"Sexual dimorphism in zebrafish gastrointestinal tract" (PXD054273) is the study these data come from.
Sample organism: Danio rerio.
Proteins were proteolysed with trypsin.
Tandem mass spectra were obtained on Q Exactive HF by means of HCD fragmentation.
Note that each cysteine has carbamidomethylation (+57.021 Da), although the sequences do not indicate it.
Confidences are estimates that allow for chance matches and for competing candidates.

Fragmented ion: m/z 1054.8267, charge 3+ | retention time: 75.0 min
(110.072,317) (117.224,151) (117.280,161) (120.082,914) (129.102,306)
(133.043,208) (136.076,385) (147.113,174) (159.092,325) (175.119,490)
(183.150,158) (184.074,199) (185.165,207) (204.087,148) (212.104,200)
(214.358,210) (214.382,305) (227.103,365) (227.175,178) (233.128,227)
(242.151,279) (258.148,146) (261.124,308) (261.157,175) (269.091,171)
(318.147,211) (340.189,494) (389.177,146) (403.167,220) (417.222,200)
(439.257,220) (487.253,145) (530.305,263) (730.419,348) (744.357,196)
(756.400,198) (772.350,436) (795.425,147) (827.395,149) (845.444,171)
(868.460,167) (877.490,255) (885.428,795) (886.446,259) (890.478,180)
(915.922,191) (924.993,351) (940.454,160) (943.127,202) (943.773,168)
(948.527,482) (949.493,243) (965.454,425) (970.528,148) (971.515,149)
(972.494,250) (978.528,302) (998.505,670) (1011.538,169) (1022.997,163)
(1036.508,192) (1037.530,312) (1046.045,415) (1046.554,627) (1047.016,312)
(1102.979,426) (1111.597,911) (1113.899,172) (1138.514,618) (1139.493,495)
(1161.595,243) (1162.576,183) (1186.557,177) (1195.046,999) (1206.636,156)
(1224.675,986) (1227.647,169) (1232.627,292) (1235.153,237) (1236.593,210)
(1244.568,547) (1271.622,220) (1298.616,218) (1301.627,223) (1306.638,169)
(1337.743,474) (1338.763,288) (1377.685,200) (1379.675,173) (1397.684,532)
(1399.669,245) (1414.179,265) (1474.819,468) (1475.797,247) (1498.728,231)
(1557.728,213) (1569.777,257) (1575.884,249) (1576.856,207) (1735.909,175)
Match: STFPELVLACDVCLCPYTSHGHCGILR
Reliability: probable, 90%
Other possibilities: none found
Modifications: only the fixed ones | Chemical formula: C136H212N38O41S4 | Error: +0.9 ppm | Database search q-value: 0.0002 | Protein match: Delta-aminolevulinic acid dehydratase (alad, Q568L9) | Neutral mass: 3161.458 Da | Residues whose order the peaks leave open: S1-F3, P4-L6, C10-D11, C13-L14, P16-T18, H20-L26
What each peak is:
mz,ion
110.072,imm(H)
120.082,imm(F)
133.043,imm(C(cam))
136.076,imm(Y)
175.119,y_1
318.147,b_3-18
340.189,int. PEL
439.257,int. PELV
756.400,b_7-18
827.395,y_14-17^2+
915.922,y_15^2+
949.493,y_8
965.454,y_16^2+
1036.508,y_9
1102.979,y_18^2+
1138.514,y_19^2+
1195.046,y_20^2+
1244.568,y_21^2+
1379.675,y_12-18
1397.684,y_12
1414.179,y_24^2+
1557.728,y_13